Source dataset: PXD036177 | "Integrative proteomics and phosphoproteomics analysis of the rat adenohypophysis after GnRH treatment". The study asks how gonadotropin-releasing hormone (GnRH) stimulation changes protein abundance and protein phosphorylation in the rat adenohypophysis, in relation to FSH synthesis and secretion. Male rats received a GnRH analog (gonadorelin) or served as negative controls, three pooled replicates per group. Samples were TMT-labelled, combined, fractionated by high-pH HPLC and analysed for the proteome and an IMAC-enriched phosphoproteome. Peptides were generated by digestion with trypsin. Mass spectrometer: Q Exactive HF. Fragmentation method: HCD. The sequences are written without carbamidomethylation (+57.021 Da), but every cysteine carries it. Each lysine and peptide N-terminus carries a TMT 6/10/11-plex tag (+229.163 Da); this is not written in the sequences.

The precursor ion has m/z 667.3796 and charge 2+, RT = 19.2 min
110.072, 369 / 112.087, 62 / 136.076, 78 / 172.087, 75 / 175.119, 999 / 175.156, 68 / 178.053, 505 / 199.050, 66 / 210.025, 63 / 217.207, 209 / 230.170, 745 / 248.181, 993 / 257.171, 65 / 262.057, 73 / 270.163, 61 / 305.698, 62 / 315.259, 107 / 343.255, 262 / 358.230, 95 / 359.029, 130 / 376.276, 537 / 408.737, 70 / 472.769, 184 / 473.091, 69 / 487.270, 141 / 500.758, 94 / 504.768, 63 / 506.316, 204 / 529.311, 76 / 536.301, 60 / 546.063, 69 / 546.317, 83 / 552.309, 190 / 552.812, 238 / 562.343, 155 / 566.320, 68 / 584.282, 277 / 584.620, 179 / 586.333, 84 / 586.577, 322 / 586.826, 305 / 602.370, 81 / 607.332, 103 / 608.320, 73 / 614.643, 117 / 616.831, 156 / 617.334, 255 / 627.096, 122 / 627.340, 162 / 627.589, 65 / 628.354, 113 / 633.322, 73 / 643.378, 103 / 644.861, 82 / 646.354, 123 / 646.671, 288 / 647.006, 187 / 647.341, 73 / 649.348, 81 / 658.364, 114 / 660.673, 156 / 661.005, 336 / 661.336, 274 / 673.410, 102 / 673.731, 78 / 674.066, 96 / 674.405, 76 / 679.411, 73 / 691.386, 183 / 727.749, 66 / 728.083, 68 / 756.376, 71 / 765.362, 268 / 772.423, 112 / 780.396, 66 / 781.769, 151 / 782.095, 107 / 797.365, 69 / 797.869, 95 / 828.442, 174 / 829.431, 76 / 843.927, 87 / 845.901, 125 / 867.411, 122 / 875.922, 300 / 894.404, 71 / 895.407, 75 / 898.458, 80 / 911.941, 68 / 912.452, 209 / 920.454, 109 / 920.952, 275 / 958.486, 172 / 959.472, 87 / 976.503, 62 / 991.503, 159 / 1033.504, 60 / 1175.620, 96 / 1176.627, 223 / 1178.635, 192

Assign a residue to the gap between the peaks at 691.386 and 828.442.
Subtraction gives 137.056, which matches the residue mass of histidine (H) (137.059).

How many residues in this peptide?
7 residues long.

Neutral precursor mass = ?
M = (m/z − 1.00728) × 2 = 1332.745 Da.

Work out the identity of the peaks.
m/z 376.276: y(1) +K
m/z 562.343: y(3) +AD
m/z 691.386: y(4) +E
m/z 828.442: y(5) +H
m/z 991.503: y(6) +Y
m/z 343.255: b(1) +L
m/z 506.316: b(2) +Y
m/z 643.378: b(3) +H
m/z 772.423: b(4) +E
m/z 958.486: b(6) +AD
m/z 315.259: a(1)
m/z 110.072: imm. H
m/z 136.076: imm. Y
m/z 230.170: tag ion

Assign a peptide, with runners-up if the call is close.
LYHEADK (prob. 0.98)

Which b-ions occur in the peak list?
b1, b2, b3, b4 and b6.

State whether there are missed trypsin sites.
None.

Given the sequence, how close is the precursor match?
theoretical_mz=667.3794; error=+0.2 ppm.